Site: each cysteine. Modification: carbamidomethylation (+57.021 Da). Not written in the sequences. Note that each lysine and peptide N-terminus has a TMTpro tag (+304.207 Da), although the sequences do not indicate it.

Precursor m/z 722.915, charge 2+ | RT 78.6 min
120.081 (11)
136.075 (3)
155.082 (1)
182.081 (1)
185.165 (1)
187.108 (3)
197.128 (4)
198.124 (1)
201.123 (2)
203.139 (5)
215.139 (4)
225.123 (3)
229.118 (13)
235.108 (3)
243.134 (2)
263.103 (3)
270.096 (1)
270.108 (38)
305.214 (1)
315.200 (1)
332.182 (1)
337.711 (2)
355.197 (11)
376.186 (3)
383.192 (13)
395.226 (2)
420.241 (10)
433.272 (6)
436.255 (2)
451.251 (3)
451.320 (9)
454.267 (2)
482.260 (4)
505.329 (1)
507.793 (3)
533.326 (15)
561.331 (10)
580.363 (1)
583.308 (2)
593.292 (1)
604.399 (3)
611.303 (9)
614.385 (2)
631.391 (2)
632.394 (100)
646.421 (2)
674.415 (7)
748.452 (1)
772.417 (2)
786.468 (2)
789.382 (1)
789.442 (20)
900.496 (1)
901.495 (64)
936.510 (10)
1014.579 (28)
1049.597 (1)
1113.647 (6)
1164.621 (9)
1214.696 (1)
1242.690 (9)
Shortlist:
1. DIVPGDIVEIA: 99%
Modified residues: only the fixed ones
Formula: C59[13C]7H110N12[15N]2O21
Calculated monoisotopic mass: 1443.8146 Da
Share of listed intensity explained: 70%
Bonds covered: 8 of 10
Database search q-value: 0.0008
Protein match: Sarcoplasmic/endoplasmic reticulum calcium ATPase 2 (Atp2a2, O55143)
Residues: 144-154
Precursor neutral mass: 1443.815 Da
Cleavage: one end was not made by the enzyme
Interpreted peaks: 203.139 [y2], 332.182 [y3], 420.241 [b1], 533.326 [b2], 632.394 [b3], 786.468 [b5], 901.495 [b6], 1014.579 [b7], 1113.647 [b8], 1242.690 [b9], 614.385 [b3-H2O], 505.329 [a2], 604.399 [a3], 1214.696 [a9], 155.082 [int PG], 197.128 [int VP], 201.123 [int DI-CO], 215.139 [int EI-CO], 225.123 [int EI-H2O], 229.118 [int DI], 243.134 [int EI], 270.108 [int PGD], 383.192 [int PGDI], 482.260 [int PGDIV], 611.303 [int PGDIVE], 305.214 [whole tag]

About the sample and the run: Species of origin: Mus musculus. Recorded for this sample: extract: streptavidin-enriched biotinylated proteins; fraction: fraction 3. The protease used was trypsin. Acquired with HCD fragmentation.